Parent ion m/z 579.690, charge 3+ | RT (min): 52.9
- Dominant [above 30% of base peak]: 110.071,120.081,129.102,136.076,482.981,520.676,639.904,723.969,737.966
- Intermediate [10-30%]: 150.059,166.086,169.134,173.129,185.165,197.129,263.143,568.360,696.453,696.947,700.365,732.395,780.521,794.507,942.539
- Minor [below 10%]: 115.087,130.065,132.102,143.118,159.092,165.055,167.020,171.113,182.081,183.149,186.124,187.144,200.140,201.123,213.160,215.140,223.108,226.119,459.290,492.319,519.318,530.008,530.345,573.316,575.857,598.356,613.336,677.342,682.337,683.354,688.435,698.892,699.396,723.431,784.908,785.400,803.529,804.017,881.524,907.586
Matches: {"VLRQAIAERIKPVLM": "99%"}
Modifications: none
Monoisotopic mass: 1736.0495 Da
Intensity explained: 22%
Backbone bonds with an ion: 9 of 14
Residues the ladder does not order: V1-L2, R3-A5, I6-E8
Fragment assignments: 737.966 -> b13²⁺, 639.904 -> b11²⁺, 150.059 -> y1, 263.143 -> y2, 794.507 -> b14²⁺, 185.165 -> a2, 568.360 -> b5, 519.318 -> b9²⁺, 688.435 -> b12²⁺, 213.160 -> b2, 881.524 -> b8, 575.857 -> b10²⁺

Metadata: The study covers Escherichia coli and Homo sapiens. Sample details: strain: A549; material: cells. The samples were not digested with a protease. Fragmentation by HCD; spectra measured on Orbitrap Exploris 480.